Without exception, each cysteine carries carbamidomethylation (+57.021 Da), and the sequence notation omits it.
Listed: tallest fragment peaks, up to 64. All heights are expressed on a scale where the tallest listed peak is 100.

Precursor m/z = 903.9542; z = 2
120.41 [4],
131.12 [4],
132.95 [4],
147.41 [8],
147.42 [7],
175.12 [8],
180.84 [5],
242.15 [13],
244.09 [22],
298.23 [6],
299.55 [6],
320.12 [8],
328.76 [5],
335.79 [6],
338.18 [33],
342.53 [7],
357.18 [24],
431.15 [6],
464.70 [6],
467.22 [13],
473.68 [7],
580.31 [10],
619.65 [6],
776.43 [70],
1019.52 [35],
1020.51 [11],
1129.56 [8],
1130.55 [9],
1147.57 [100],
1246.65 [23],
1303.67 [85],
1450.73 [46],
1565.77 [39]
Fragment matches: y(9) = 1147.57; y(11) = 1303.67; y(6) = 776.43; y(12) = 1450.73; y(13) = 1565.77; y(8) = 1019.52; y(2) = 338.18; b(3) = 357.18; y(10) = 1246.65; internal-QD = 244.09; b(2) = 242.15; y(3) = 467.22; y(4) = 580.31; y(9)-NH3 = 1130.55; internal-DFG = 320.12; y(1) = 175.12; y(9)-H2O = 1129.56
Ranked matches:
* IQDFGVQNEPVLEYR (confidence 0.99)
PTMs: none
Chemical formula: C81H123N21O26
Theoretical neutral mass: 1805.8948 Da
Precursor error: -0.5 ppm
Intensity explained: 85%
Cleavages seen: 11 of 14
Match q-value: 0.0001
Organism: Trichoplusia ni
Observed mass: 1805.894 Da

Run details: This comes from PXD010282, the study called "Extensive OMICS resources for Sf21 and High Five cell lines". Species listed for the study: Spodoptera frugiperda and Trichoplusia ni. The sample was digested using trypsin. These are deconvoluted peaks, so an ion of higher charge, the precursor included, can appear at its 1+ m/z.